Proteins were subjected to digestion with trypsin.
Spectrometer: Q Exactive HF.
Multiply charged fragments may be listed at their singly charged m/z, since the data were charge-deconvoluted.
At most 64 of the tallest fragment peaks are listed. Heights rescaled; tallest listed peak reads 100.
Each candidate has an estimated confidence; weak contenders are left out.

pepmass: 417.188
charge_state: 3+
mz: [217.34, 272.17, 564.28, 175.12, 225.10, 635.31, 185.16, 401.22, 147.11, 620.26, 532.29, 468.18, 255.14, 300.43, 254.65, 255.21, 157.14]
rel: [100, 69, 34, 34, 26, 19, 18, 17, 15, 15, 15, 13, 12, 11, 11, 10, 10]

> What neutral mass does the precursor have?
Taking the proton mass 1.00728 off the m/z and then multiplying by 3 gives 1248.542 Da.

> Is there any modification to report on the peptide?
Modifications to report: none.

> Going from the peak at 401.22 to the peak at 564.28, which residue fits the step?
Between the peaks lies a gap of 163.06, matching tyrosine (Y), for which the residue mass is 163.06.

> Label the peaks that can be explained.
175.12  y1
272.17  y2
401.22  y3
564.28  y4
635.31  y5
225.10  b2
255.14  y2-NH3
468.18  b5-H2O

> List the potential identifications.
1. SHSSSEAYEPR (99%)

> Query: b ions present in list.
b2.

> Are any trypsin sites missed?
Count: 0.

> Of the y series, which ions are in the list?
y1, y2, y3, y4 and y5.

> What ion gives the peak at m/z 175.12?
The annotation at m/z 175.12 is y1, which stands for the last residue (R), charge 1+.